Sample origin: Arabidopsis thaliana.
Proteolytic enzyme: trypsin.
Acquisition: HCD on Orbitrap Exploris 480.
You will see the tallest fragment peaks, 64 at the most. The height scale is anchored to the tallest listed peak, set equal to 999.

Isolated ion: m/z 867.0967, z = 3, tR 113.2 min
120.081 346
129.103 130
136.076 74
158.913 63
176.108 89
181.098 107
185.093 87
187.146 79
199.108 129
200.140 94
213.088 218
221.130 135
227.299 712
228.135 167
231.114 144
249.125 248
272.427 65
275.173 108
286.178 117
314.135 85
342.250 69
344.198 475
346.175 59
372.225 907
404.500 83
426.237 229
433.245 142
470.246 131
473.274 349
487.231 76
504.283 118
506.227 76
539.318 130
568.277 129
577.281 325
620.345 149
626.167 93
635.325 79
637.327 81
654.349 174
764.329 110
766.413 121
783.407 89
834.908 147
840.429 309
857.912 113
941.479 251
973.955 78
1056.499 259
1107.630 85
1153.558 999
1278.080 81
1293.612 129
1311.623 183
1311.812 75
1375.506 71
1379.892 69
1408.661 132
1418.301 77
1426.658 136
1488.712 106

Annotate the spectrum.
275.173 → y3 +GAK
372.225 → y4 +P
473.274 → y5 +T
620.345 → y6 +F
783.407 → y7 +Y
840.429 → y8 +G
941.479 → y9 +T
1056.499 → y10 +D
1153.558 → y11 +P
577.281 → y11++
1311.623 → y13 +GT
1426.658 → y14 +D
249.125 → b2 +FT
433.245 → b4 +LA
635.325 → b6 +MA
129.103 → y1-H2O
200.140 → y2-H2O
228.135 → y5-H2O++
568.277 → y11-H2O++
1293.612 → y13-H2O
231.114 → b2-H2O
344.198 → b3-H2O
221.130 → a2
181.098 → PT-H2O internal
185.093 → PD-CO internal
199.108 → PT internal
213.088 → PD internal
286.178 → TLA internal
314.135 → TPD internal
346.175 → FTP internal
426.237 → PTLN internal
539.318 → PTLNL internal
654.349 → PTLNLD internal
120.081 → immonium F
136.076 → immonium Y

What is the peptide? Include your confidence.
* FTLAMAPTLNLDGTPDTGYFTPGAK	0.99

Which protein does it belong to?
DNA-directed RNA polymerases II, IV and V subunit 8B (NRPB8B, Q9M1A8), residues 58 to 82; the same sequence is also encoded elsewhere (other genes: 1).

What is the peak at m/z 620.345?
The peak at m/z 620.345 belongs to y6, i.e. the last 6 residues (FTPGAK), charge 1+.